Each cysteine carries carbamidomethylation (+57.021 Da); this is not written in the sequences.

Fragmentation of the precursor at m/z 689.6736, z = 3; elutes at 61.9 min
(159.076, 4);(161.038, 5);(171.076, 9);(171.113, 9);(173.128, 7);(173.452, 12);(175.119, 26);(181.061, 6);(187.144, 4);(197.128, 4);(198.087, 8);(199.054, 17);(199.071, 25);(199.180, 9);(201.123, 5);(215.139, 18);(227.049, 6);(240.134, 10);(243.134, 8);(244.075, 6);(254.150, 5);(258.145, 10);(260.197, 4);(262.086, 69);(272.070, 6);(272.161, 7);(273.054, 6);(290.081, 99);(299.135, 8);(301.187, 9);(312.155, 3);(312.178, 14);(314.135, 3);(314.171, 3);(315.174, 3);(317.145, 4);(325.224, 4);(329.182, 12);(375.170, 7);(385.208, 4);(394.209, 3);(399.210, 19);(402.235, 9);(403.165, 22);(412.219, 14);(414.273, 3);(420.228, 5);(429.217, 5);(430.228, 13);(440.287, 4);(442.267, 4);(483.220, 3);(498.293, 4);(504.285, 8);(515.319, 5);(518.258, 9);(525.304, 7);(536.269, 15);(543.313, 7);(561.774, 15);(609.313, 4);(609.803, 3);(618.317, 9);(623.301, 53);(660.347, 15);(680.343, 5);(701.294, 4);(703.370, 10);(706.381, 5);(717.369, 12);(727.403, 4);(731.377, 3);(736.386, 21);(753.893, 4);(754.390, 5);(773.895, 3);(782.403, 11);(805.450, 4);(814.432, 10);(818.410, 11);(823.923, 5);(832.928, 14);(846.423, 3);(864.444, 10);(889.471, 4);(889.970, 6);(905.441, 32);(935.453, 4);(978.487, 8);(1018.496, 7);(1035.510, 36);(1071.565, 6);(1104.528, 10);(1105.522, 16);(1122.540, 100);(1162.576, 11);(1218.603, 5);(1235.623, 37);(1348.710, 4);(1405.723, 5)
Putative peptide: CEITGTGLISGNQISHSHR - firm
Modified residues: only the fixed ones
Molecular formula: C84H139N29O30S
Monoisotopic mass: 2065.9963 Da
Intensity explained: 68%
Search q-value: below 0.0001
Protein match: Large ribosomal subunit protein bL28 (rpmB, Q8RDR9)
Observed mass: 2065.999 Da
Order taken from the database: C1-E2
Peak labels:
ion	m/z
internal TG	159.08
internal GL	171.11
internal IS-CO	173.13
y1	175.12
internal IT-CO	187.14
internal IT-H2O	197.13
internal IS	201.12
internal IT	215.14
internal ISG-H2O	240.13
internal EI	243.13
internal ITG-H2O	254.15
internal ISG	258.15
a2	262.09
b2-H2O	272.07
internal ITG	272.16
b2	290.08
y5²⁺	312.16
y2	312.18
internal TGTG	317.15
internal QIS	329.18
a3	375.17
y3	399.21
b3	403.17
y9²⁺	518.26
y4	536.27
y10²⁺	561.77
y11-H2O²⁺	609.31
y11-NH3²⁺	609.80
y11²⁺	618.32
y5	623.30
b7-H2O	701.29
y13²⁺	703.37
y6	736.39
y14²⁺	753.89
y14²⁺+i	754.39
y15-NH3²⁺	773.90
y15²⁺	782.40
y16-H2O²⁺	823.92
y16²⁺	832.93
y7	864.44
y17²⁺	889.47
y17²⁺+i	889.97
y8	978.49
y9	1035.51
y10-H2O	1104.53
y10-NH3	1105.52
y10	1122.54
y11-NH3	1218.60
y11	1235.62
y12	1348.71
y13	1405.72

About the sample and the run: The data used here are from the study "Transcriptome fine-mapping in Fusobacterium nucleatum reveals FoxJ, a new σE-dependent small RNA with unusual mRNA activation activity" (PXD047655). Sample species: Fusobacterium nucleatum subsp. nucleatum ATCC 23726. Experimental condition: strain: ATCC 23726; material: cells; genome: NZ_CP028109.1. Protease: trypsin. MS2 spectra: HCD, acquired on Orbitrap Fusion.